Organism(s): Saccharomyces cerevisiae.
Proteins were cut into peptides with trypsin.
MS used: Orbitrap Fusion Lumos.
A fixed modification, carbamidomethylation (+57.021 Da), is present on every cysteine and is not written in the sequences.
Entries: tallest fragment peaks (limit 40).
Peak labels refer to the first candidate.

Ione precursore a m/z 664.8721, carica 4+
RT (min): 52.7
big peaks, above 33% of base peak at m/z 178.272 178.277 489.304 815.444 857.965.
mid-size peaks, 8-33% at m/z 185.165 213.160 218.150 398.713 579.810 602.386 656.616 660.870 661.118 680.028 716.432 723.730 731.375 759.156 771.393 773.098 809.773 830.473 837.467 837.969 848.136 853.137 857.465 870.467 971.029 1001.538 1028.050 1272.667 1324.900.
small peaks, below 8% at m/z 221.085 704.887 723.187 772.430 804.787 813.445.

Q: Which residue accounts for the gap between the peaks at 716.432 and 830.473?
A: The gap equals 114.041 and corresponds to asparagine (N), which has a residue mass of 114.043.

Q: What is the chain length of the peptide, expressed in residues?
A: The peptide has 25 residues.

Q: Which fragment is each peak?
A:
218.150 → y_2 +AK
489.304 → y_5 +GTI
602.386 → y_6 +L
716.432 → y_7 +N
830.473 → y_8 +N
837.467 → y_16++
772.430 → y_22+++
815.444 → y_23+++ +E
853.137 → y_24+++ +L
213.160 → b_2 +VL
813.445 → b_7
870.467 → b_8 +G
1272.667 → b_12
857.465 → b_16++
971.029 → b_18++ +IN
1028.050 → b_19++ +N
398.713 → b_7-NH3++
185.165 → a_2
837.969 → y_16++ iso1
857.965 → b_16++ iso1

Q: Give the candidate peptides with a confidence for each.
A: VLEIRDSGIGMTKAELINNLGTIAK
Conf.: confident

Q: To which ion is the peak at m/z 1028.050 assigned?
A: The peak at m/z 1028.050 belongs to b_19++, i.e. the first 19 residues (VLEIRDSGIGMTKAELINN), charge 2+.

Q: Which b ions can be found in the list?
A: b2, b7, b8, b12, b16, b18 and b19.

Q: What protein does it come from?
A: ATP-dependent molecular chaperone HSC82 (HSC82, P15108), residues 74 to 98 (not unique: other genes encoding it, 1).